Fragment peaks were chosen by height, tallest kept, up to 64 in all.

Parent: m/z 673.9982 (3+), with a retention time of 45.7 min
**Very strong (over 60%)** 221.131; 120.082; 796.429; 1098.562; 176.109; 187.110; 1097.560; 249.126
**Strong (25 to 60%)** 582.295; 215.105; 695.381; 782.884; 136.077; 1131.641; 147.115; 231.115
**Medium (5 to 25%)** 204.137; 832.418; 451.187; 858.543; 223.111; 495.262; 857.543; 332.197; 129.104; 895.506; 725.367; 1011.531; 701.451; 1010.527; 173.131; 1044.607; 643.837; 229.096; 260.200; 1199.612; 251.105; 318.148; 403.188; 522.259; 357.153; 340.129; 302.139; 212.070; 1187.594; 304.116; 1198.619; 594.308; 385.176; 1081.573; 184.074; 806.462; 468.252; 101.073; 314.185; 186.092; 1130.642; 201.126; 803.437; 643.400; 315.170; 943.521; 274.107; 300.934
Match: NNQVDYVEDHYNLIQR
Est. probability: 90%
Also possible: none
Modifications: none
Formula: C87H130N26O30
Intensity explained: 14%
Cleavages seen: 9 of 15
Matched peaks:
  643.400 y5+
  806.462 y6+ +Y
  943.521 y7+ +H
  1187.594 y9+ +ED
  643.837 y10++ +V
  725.367 y11++ +Y
  782.884 y12++ +D
  832.418 y13++ +V
  229.096 b2+ +NN
  357.153 b3+ +Q
  212.070 b2-NH3+
  340.129 b3-NH3+
  101.073 Imm-Q
  136.077 Imm-Y
Probable co-eluting peptide: FTSDVTLSYQGK (2+), giving y1+ 147.115, y2+ 204.137, b2+ 249.126, y3+ 332.197, b4+ 451.187, y4+ 495.262, y5+ 582.295, y6+ 695.381, y7+ 796.429, y9+ 1010.527, y10+ 1097.560

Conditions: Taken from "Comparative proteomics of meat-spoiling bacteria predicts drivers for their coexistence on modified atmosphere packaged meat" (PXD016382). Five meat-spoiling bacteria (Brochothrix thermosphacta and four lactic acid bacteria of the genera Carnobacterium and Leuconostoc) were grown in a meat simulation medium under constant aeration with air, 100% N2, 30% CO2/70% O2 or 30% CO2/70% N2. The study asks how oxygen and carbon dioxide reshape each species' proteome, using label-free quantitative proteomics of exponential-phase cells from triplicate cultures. Recorded for this sample: material: bacterial cells; medium: meat simulation medium; time: exponential growth phase. Proteins were proteolysed with trypsin. Peptides were fragmented with HCD and the spectra were recorded on Q Exactive HF-X.